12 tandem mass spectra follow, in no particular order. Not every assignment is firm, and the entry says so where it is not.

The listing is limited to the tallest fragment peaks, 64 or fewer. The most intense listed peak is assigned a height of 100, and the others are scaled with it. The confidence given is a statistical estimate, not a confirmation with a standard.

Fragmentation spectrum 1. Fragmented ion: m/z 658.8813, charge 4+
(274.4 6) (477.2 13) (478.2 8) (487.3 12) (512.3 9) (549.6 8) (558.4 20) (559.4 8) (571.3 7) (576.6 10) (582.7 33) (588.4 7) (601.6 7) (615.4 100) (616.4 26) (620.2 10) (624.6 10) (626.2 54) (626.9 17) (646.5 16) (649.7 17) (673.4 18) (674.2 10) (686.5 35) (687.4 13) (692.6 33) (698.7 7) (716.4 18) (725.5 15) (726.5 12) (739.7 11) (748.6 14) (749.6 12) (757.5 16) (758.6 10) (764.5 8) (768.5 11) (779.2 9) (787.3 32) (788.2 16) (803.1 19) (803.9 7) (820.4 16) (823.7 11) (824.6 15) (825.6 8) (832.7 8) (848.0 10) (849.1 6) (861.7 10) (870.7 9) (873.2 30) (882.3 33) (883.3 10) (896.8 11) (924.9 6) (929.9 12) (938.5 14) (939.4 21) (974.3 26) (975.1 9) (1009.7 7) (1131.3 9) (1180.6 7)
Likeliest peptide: ILATLGPATDKPGVLESVLAAGANVVR
Estimated confidence: 90%
Modifications: none
Observed mass: 2631.496 Da
Peak annotations:
ion	m/z
y2+	274.4
y4+	487.3
b5+	512.3
y5+	558.4
y5+ isotope	559.4
y6+	615.4
y6+ isotope	616.4
y7+	686.5
y7+ isotope	687.4
y8+	757.5
y8+ isotope	758.6
y25+++	803.1
b17-H2O++	823.7
b17++	832.7
y9+	870.7
b18-H2O++	873.2
b18++	882.3
b19++	938.5
b20++	974.3
b21++	1009.7
b25++	1180.6

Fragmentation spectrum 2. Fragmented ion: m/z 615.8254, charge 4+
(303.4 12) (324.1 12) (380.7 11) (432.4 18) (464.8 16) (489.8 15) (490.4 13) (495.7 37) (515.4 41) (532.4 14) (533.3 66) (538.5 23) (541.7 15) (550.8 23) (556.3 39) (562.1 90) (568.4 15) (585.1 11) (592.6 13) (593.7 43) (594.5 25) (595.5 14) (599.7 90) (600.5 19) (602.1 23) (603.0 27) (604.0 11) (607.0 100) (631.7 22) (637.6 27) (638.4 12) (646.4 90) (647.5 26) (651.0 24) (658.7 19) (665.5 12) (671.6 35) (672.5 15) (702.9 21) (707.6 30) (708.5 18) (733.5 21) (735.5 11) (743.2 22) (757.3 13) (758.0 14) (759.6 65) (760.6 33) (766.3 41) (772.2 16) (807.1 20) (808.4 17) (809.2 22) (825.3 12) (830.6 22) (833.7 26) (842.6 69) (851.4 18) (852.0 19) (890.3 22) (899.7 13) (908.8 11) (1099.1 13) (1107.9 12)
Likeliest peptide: TNDIAGDGTTTATVLAQALITEGVK
Estimated confidence: 90%
Modifications: none
Observed mass: 2459.272 Da
Peak annotations:
ion	m/z
y3+	303.4
y4+	432.4
b5+	515.4
y5+	533.3
b12-H2O++	550.8
y6+	646.4
y6+ isotope	647.5
y14++ or b15-H2O++	707.6
y15++	758.0
y7+	759.6
y7+ isotope	760.6
y8+	830.6
b18-H2O++	842.6
b23-H2O++	1099.1

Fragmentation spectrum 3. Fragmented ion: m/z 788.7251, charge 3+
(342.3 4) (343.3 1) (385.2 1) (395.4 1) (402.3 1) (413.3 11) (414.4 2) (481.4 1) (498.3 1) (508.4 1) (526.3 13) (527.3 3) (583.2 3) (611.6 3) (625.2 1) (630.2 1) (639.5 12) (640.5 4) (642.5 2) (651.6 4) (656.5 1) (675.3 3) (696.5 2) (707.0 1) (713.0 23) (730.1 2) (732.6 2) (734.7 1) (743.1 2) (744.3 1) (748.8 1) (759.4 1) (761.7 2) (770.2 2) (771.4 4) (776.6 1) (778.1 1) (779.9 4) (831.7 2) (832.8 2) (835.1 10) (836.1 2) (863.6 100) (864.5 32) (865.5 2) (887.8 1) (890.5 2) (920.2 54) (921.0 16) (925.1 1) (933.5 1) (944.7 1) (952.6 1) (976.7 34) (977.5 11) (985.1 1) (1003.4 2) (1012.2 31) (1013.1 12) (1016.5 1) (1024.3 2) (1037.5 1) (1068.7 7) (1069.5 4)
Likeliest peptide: DIIAILGM(+15.99)DELSEEDKQSVSR
Estimated confidence: 90%
Modifications: oxidation on M8
Observed mass: 2363.153 Da
Peak annotations:
ion	m/z
b3+	342.3
b4+	413.3
b4+ isotope	414.4
b5+	526.3
b5+ isotope	527.3
y10++	583.2
b6+ or y11++	639.5
y17+++	651.6
y18+++	675.3
y19+++	713.0
y14++	835.1
y15++	863.6
y16++	920.2
y17++	976.7
y18++	1012.2
y19++	1068.7

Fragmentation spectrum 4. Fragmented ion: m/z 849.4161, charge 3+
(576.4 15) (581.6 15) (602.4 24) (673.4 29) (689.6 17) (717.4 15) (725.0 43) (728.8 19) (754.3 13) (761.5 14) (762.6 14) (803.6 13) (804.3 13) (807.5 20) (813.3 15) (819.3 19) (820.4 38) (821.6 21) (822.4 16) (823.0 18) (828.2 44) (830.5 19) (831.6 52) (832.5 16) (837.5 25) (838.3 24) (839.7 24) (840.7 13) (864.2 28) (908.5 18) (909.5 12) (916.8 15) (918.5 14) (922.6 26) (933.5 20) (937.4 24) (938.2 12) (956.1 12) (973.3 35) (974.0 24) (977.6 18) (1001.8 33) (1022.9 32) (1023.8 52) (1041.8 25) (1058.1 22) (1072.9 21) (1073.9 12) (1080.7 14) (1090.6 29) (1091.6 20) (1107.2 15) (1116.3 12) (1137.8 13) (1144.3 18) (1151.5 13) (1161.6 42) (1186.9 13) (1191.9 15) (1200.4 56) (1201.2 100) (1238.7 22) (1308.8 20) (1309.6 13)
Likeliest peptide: FPDATANPYLAFSAM(+15.99)LM(+15.99)AGLDGIK
Estimated confidence: 99%
Modifications: oxidation on M15 and oxidation on M17
Observed mass: 2545.226 Da
Peak annotations:
ion	m/z
y6+	602.4
y7+	673.4
b7+	717.4
b14-H2O++	725.0
y14++	728.8
b15++	807.5
y8+	820.4
y8+ isotope	821.6
b16++	864.2
y9+	933.5
b17++	937.4
b18++	973.3
b19++	1001.8
b20++	1058.1
y10+	1080.7
b10+	1090.6
b10+ isotope	1091.6
b22++	1144.3
y11+ or y22++	1151.5
b11+	1161.6
y23++ or b23++	1200.4
y12+	1238.7
b12+	1308.8
b12+ isotope	1309.6

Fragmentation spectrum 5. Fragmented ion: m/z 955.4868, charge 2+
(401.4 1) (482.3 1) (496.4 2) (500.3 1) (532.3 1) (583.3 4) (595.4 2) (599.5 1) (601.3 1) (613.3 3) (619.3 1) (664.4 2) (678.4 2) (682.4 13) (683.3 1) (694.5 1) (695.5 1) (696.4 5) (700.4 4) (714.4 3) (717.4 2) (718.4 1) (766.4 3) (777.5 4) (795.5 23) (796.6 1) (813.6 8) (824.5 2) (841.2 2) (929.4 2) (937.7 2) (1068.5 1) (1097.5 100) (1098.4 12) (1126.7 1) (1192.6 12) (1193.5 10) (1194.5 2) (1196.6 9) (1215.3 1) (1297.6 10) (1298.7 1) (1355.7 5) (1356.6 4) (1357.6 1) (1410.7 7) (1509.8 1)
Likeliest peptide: VTEAVITVPAYFNDSQR
Estimated confidence: 99%
Modifications: none
Observed mass: 1908.959 Da
Peak annotations:
ion	m/z
b6-H2O+	595.4
b6+	613.3
y5+	619.3
b7-H2O+	696.4
b7+	714.4
y6+	766.4
b8-H2O+	795.5
b8-H2O+ isotope	796.6
b8+	813.6
y7+	929.4
y9+	1097.5
y9+ isotope	1098.4
b11-H2O+	1126.7
y10+	1196.6
y11+	1297.6
y11+ isotope	1298.7
y12+	1410.7

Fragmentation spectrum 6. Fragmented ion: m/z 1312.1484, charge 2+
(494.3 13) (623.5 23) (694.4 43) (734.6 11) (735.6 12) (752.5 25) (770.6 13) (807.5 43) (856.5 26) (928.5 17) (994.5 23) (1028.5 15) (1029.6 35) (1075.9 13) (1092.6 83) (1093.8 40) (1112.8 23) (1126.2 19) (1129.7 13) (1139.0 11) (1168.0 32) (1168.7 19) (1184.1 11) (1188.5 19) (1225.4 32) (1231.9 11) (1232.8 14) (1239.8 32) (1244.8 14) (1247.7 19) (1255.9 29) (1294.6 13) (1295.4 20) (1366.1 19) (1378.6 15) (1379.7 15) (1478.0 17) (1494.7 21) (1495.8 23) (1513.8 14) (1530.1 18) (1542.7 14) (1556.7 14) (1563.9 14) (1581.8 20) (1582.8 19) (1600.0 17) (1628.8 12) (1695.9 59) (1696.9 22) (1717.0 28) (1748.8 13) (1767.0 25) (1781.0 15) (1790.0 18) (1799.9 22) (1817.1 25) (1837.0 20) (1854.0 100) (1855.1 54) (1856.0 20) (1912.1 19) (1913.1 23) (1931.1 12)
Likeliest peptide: SIAQVGTISANSDTSVGDIIAEAM(+15.99)EK
Estimated confidence: 90%
Modifications: oxidation on M24
Observed mass: 2622.282 Da
Peak annotations:
ion	m/z
y4+	494.3
y5+	623.5
y6+	694.4
b8-H2O+	752.5
b8+	770.6
y7+	807.5
b10+	928.5
y10+	1092.6
y10+ isotope	1093.8
y22++ or b12-NH3+	1112.8
b12+	1129.7
b13+	1244.8
y13+	1379.7
y14+	1494.7
y14+ isotope	1495.8
b16-H2O+	1513.8
y15+	1581.8
y15+ isotope	1582.8
y16+	1695.9
y16+ isotope	1696.9
y17+	1767.0
b19-NH3+	1799.9
b19+	1817.1
y18+	1854.0
y18+ isotope	1855.1
b20-H2O+	1912.1

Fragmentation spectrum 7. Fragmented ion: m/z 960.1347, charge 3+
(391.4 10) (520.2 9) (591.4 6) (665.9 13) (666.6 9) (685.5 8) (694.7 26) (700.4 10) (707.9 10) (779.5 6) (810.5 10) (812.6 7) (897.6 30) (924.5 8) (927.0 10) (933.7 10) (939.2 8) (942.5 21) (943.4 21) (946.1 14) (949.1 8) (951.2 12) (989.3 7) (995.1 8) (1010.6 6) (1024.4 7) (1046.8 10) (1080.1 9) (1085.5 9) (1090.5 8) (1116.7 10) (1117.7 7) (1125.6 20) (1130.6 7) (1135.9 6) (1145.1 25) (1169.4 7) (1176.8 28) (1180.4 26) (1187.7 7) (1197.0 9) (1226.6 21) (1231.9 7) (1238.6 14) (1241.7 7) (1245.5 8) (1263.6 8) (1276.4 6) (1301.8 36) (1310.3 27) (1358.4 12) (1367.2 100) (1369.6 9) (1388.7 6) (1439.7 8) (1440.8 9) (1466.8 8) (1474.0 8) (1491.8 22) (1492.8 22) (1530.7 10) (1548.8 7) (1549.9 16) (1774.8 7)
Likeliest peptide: ASVAVVDDDMIFDIGPDSAQQLAEIMK
Estimated confidence: 90%
Modifications: none
Observed mass: 2877.382 Da
Peak annotations:
ion	m/z
y3+	391.4
y4+	520.2
y5+	591.4
y12++	665.9
y13-H2O++	685.5
y13++	694.7
b18++	924.5
y8-H2O+	942.5
b19-H2O++	951.2
y18-H2O++	995.1
b11+	1116.7
b11+ isotope	1117.7
y21++	1176.8
b23++	1180.4
b12-H2O+	1245.5
b12+	1263.6
y13-H2O+	1369.6
b14+	1491.8
b14+ isotope	1492.8
b15-H2O+	1530.7
b15+	1548.8

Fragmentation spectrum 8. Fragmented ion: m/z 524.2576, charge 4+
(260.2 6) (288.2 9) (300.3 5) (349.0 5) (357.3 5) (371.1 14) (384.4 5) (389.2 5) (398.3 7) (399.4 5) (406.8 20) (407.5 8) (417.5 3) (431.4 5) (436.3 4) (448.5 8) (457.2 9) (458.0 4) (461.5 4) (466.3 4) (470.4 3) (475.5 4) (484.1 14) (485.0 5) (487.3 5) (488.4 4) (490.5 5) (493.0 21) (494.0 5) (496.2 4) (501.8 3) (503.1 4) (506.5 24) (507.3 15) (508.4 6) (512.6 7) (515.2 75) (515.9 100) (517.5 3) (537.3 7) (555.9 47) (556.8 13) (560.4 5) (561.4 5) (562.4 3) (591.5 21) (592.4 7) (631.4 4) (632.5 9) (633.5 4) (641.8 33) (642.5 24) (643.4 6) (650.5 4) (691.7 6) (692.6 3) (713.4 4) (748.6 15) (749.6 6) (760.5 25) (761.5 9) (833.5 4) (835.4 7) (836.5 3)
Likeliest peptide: KGHYLNVTAPTSDEM(+15.99)MKR
Estimated confidence: 60%
Close rivals: KGHYLNVTAPTSDEMM(+15.99)KR 40%
Observed mass: 2093.001 Da
Peak annotations for the first candidate:
ion	m/z
y9+++	371.1
b7++	406.8
b9++	493.0
y9++	555.9
y10++ or y15+++	591.5
y11++	641.8
b6+	713.4
y13++ or b14-H2O++	748.6

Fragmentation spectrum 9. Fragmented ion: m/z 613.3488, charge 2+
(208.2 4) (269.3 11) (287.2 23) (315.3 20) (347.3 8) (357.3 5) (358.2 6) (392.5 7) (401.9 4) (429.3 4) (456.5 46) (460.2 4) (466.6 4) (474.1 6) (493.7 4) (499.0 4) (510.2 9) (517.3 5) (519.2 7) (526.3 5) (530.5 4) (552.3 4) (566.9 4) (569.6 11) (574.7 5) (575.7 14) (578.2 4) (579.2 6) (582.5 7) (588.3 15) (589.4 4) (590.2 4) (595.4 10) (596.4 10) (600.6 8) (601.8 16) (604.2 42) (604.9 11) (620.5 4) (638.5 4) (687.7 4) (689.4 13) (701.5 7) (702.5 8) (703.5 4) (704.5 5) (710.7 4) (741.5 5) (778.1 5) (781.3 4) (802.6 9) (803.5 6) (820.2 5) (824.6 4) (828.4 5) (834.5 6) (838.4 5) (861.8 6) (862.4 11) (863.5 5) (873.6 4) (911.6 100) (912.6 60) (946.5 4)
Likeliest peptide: GTGVPLIADGGIR
Estimated confidence: 90%
Modifications: none
Observed mass: 1224.683 Da
Peak annotations:
ion	m/z
a4+	287.2
b4+	315.3
y9++	456.5
y5+	517.3
y6+	588.3
y6+ isotope	589.4
precursor-H2O++	604.2
b7-H2O+	620.5
b7+	638.5
y7+	701.5
b9+	824.6
y9+	911.6
y9+ isotope	912.6

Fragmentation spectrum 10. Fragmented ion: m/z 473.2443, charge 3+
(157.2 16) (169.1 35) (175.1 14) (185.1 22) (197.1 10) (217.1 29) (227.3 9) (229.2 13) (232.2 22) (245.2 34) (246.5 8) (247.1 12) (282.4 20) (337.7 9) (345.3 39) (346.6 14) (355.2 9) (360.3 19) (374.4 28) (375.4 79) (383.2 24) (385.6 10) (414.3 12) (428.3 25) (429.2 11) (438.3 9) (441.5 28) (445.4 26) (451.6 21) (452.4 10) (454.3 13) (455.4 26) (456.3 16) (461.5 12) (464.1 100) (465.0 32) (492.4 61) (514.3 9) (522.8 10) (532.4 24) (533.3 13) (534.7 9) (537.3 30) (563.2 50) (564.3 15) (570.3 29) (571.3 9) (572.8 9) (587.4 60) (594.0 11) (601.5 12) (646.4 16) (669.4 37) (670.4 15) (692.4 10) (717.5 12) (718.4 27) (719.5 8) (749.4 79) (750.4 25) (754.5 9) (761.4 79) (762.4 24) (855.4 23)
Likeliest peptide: LMEVPVGEAM(+15.99)LGR
Estimated confidence: 99%
Modifications: oxidation on M10
Observed mass: 1416.711 Da
Peak annotations:
ion	m/z
y1+	175.1
a2+	217.1
y2+	232.2
b2+	245.2
y3+	345.3
y6++	346.6
y7++	375.4
b8++	428.3
b9++	464.1
y4+	492.4
y10++	522.8
b10++	537.3
y5+	563.2
y5+ isotope	564.3
b5+	570.3
b5+ isotope	571.3
y11++	587.4
b11++	594.0
b6+	669.4
b6+ isotope	670.4
y6+	692.4
y7+	749.4
y7+ isotope	750.4
b8+	855.4

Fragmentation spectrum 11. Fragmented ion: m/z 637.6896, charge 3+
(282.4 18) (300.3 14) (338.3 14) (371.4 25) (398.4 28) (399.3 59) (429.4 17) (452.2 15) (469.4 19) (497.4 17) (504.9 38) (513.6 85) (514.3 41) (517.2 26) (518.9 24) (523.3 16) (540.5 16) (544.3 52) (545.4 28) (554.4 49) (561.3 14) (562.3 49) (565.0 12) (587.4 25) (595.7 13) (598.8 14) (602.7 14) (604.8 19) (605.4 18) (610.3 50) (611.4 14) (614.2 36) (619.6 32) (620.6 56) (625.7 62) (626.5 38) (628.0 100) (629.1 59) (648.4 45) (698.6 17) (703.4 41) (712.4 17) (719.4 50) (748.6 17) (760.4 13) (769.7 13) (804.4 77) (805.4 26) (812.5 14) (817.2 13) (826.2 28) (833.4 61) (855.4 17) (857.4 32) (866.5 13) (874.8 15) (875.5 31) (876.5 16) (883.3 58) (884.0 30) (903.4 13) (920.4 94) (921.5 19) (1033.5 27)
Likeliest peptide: KVAVVGSGPAGLATAEELNK
Estimated confidence: 99%
Modifications: none
Observed mass: 1910.047 Da
Peak annotations:
ion	m/z
b4+ or b9++	398.4
b5+	497.4
b12++	518.9
y10++	523.3
b6+ or b13++	554.4
b14++	604.8
y6+	703.4
b17++	769.7
y7+	804.4
y7+ isotope	805.4
b18-H2O++	817.2
b18++	826.2
b10+	866.5
y8+	875.5
y8+ isotope	876.5
b19++	883.3

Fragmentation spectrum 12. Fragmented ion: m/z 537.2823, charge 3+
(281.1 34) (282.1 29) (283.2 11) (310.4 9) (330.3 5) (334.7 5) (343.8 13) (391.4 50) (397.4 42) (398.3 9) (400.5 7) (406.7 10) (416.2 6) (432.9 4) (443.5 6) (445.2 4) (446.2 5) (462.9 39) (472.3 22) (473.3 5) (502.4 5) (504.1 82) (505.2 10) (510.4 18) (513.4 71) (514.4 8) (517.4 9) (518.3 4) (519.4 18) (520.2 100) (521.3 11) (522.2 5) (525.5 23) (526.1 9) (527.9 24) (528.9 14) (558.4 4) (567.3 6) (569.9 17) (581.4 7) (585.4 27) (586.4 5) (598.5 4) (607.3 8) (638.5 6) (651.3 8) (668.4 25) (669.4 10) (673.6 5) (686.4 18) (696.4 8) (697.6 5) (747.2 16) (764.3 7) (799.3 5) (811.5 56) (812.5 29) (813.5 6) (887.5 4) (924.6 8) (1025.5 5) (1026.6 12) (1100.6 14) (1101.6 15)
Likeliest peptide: VGDTVITLDDALSYK
Estimated confidence: 99%
Modifications: none
Observed mass: 1608.825 Da
Peak annotations:
ion	m/z
y2+	310.4
b7-H2O++	334.7
b7++	343.8
b8-H2O++	391.4
y3+	397.4
y3+ isotope	398.3
b8++	400.5
y7++	406.7
y8++	462.9
b5+	472.3
b5+ isotope	473.3
y4+	510.4
y9++	513.4
b6-H2O+	567.3
y10++	569.9
y5+	581.4
b6+	585.4
b6+ isotope	586.4
b12-H2O++	598.5
b12++	607.3
b7-H2O+	668.4
b7-H2O+ isotope	669.4
b7+	686.4
y6+	696.4
y6+ isotope	697.6
y7+	811.5
y7+ isotope	812.5
y8+	924.6
y9+	1025.5
b11+	1100.6

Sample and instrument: The study covers Bathymodiolus thermophilus and Bathymodiolus azoricus. The sample: material: gill tissue. The protein sample was treated with trypsin for digestion. Fragment tolerance: 0.5 m/z.